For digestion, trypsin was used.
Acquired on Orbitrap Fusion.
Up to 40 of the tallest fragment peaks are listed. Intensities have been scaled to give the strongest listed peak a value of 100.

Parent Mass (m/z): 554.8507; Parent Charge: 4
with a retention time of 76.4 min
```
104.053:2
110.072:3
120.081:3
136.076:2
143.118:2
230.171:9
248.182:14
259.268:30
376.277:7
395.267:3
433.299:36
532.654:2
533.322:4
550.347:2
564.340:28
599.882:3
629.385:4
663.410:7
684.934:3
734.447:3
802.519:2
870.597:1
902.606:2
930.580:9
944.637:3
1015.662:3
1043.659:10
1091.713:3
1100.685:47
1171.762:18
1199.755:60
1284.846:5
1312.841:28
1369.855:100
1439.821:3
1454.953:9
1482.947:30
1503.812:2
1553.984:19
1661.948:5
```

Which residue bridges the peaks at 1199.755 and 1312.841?
The two peaks differ by 113.086; this matches leucine or isoleucine (L/I), residue mass 113.084.

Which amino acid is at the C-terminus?
Lysine, symbol K.

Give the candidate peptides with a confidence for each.
1) [TMT6plex]-SK[TMT6plex]QQIGVIGLAVMGK[TMT6plex] | 0.99

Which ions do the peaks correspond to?
- M immonium, 104.053
- tag ion, 230.171
- y1, 376.277
- y2, 433.299
- parent-H2O++++, 550.347
- y3, 564.340
- y4, 663.410
- y5, 734.447
- b3, 802.519
- b4, 930.580
- b5, 1043.659
- b6, 1100.685
- a7, 1171.762
- b7, 1199.755
- a8, 1284.846
- b8, 1312.841
- b9, 1369.855
- a10, 1454.953
- b10, 1482.947
- b11, 1553.984

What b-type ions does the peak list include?
b3, b4, b5, b6, b7, b8, b9, b10 and b11.

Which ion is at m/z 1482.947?
Identity of m/z 1482.947: b10 - the first 10 residues (SKQQIGVIGL), charge 1+.